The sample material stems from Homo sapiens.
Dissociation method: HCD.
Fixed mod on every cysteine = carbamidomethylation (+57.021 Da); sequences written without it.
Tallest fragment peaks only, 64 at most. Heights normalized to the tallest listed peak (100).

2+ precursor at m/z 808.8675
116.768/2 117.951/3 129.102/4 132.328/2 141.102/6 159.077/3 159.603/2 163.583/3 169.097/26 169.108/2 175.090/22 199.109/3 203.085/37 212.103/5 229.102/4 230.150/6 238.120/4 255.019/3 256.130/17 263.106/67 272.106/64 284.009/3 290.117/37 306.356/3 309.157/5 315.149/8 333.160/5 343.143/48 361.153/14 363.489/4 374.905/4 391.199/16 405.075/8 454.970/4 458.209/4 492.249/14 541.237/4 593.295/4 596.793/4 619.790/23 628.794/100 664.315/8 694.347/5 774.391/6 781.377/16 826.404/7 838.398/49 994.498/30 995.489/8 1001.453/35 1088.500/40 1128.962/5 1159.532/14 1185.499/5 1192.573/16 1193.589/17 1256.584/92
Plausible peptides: {"MASAPASYGSTTTKPM(+15.99)": 0.99}
Precursor mass error: -1.1 ppm | Intensity explained: 82% | Protein match: Sec1 family domain-containing protein 1 (SCFD1, Q8WVM8) | Protein's organism: Homo sapiens | Order not fixed by the main ion series: M1-A2, P15-M16
Assigned peaks: y12++ (628.79), y12 (1256.58), y2 (263.11), b3-H2O (272.11), y8 (838.40), b4-H2O (343.14), y10 (1088.50), b2 (203.09), b3 (290.12), y9 (1001.45), int. AP (169.10), y12-H2O++ (619.79), a2 (175.09), int. SAP (256.13), y7 (781.38), y3 (391.20), b4 (361.15), y4 (492.25), y11 (1159.53), y13++ (664.32), int. AP-CO (141.10), int. TK (230.15), a4 (333.16), y6 (694.35), y12-CH4SO++ (596.79), y5 (593.30), b5 (458.21), int. SAP-H2O (238.12), int. AS (159.08), y2-CH4SO (199.11)